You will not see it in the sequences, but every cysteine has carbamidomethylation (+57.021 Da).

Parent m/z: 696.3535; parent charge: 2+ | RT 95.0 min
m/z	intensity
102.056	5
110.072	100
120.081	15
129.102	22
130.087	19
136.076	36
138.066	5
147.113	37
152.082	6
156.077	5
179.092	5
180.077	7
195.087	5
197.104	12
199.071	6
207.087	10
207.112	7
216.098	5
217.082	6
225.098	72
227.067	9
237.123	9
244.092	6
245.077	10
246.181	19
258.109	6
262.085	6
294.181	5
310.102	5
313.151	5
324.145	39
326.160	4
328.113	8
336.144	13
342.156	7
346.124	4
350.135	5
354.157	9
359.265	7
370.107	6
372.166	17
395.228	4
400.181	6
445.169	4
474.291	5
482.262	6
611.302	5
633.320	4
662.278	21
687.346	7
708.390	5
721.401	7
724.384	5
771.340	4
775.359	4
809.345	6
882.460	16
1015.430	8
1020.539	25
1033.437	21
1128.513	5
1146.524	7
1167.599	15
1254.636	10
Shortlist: {"HSFPTNSFDIVK": "secure, 99%"}
Chemical formula: C64H94N16O19
Monoisotopic mass: 1390.6881 Da
Explained intensity: 62%
Backbone bonds with an ion: 9 of 11
Protein match: Translocon-associated protein subunit beta (trap-2, Q22169)
Organism: Caenorhabditis elegans
Peak identities: 147.113 y1, 246.181 y2, 359.265 y3, 474.291 y4, 708.390 y6, 1020.539 y9, 1167.599 y10, 1254.636 y11, 225.098 b2, 372.166 b3, 771.340 b7, 1033.437 b9, 1146.524 b10, 129.102 y1-H2O, 130.087 y1-NH3, 207.087 b2-H2O, 354.157 b3-H2O, 1015.430 b9-H2O, 1128.513 b10-H2O, 197.104 a2, 687.346 precursor-H2O²⁺, 216.098 int TN, 313.151 int PTN, 350.135 int SFD, 400.181 int PTNS, 662.278 int PTNSFD, 110.072 imm H, 120.081 imm F

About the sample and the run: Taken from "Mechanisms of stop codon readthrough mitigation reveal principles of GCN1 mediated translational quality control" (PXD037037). Species listed for the study: Caenorhabditis elegans and Homo sapiens. The digest was prepared with trypsin. Acquired on Q Exactive HF with HCD.